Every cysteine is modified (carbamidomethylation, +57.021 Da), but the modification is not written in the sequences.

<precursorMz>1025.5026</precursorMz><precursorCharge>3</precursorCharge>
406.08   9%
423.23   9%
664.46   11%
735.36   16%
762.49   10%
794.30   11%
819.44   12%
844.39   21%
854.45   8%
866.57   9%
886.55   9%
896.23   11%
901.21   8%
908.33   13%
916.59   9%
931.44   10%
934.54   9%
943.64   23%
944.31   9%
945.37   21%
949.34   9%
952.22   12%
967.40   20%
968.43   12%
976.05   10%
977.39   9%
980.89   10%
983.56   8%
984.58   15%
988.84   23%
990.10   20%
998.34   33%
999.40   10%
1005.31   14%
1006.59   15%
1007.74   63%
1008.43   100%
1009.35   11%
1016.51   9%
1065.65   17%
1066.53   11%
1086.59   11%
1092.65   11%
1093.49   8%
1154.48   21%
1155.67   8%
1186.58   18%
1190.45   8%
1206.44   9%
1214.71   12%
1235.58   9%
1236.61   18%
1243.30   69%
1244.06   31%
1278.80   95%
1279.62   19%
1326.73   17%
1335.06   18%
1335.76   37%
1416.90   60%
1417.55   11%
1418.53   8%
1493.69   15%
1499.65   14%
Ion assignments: {"y(7)": 794.30, "y(8)": 931.44, "y(11)": 1186.58, "y(20)++": 1092.65, "y(22)++": 1214.71, "y(23)++": 1243.30, "y(24)++": 1278.80, "y(26)++": 1416.90, "b(3)": 406.08, "b(11)-NH3": 1235.58, "b(18)-H2O++": 984.58, "y(14)++ or b(7)": 762.49}
Candidate: NQYLAGDEFTLADLSHLPASHYIAGSQR - fairly high
Precursor mass error: -1.1 ppm
Explained intensity: 27%
Backbone bonds with an ion: 9 of 27
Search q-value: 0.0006
Observed mass: 3073.486 Da
Residues whose order the peaks leave open: N1-Q2, D7-E8, F9-L17, P18-S20, Y22-R28

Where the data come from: Digested with trypsin. These are CID spectra. MS2 resolution: low (0.5 m/z tolerance).